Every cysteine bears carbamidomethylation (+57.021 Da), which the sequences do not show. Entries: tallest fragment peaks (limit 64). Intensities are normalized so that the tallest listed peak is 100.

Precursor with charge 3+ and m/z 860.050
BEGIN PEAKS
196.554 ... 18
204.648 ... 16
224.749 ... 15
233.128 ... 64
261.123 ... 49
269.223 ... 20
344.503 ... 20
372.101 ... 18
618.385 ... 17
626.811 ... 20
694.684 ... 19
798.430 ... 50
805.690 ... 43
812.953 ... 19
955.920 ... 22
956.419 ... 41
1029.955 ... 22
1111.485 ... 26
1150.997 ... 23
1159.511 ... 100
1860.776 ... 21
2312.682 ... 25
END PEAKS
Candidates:
  YPPYFGGEGDENQGGPDQGNRPAR (0.60)
  other (0.40)
Assignments:
798.430,y7
626.811,y12²⁺
955.920,y19²⁺
1159.511,y22²⁺
805.690,y23³⁺
261.123,b2
1150.997,y22-NH3²⁺
233.128,a2
956.419,y19²⁺ isotope

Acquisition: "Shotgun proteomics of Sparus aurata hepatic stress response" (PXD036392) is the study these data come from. Material from Sparus aurata was analysed. Sample conditions: material: liver; trial: overcrowding; time: 54 days. The peptides come from proteins digested with trypsin. The mass spectrometer used for acquisition was Q Exactive.